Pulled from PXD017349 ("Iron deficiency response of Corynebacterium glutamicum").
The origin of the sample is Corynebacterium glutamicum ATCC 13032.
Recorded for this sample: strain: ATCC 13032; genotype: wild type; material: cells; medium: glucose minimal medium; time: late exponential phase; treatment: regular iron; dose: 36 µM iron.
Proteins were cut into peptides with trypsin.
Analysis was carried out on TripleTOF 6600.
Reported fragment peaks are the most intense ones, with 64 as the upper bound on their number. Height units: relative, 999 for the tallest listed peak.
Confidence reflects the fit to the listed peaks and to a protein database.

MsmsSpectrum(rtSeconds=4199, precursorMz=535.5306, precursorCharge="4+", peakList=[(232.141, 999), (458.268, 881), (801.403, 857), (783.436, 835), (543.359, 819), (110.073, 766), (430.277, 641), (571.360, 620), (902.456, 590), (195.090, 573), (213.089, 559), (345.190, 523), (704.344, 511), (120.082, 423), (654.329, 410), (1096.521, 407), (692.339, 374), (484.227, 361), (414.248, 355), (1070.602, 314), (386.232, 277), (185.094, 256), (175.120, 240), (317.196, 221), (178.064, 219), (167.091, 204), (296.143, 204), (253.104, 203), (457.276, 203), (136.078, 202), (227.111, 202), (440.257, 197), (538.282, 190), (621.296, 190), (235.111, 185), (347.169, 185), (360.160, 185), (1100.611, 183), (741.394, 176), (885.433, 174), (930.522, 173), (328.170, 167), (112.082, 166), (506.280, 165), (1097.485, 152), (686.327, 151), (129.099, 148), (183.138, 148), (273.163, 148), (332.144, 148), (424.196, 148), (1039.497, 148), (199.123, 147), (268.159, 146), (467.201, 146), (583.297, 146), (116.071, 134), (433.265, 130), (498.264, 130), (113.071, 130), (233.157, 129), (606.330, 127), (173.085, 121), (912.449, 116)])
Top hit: RSTILPDFIGHTFAVHDGR (secure)
Mods: none; Elemental formula: C96H147N29O27; Monoisotopic mass: 2138.1021 Da; Error: -4.1 ppm; Explained intensity: 62%; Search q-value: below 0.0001; Source protein: Small ribosomal subunit protein uS19 (rpsS, P66482); Neutral mass: 2138.093 Da
Annotated peaks: 110.07 -> immonium H | 120.08 -> immonium F | 175.12 -> y1 | 185.09 -> internal-PD-CO | 213.09 -> internal-PD | 227.11 -> b2-NH3 | 232.14 -> y2 | 317.20 -> a3 | 345.19 -> b3 | 347.17 -> y3 | 430.28 -> a4 | 440.26 -> b4-H2O | 458.27 -> b4 | 467.20 -> y4-NH3 | 484.23 -> y4 | 543.36 -> a5 | 571.36 -> b5 | 583.30 -> y5 | 654.33 -> y6 | 783.44 -> b7 | 801.40 -> y7 | 885.43 -> y8-NH3 | 902.46 -> y8 | 930.52 -> b8 | 1039.50 -> y9 | 1096.52 -> y10 | 1100.61 -> b10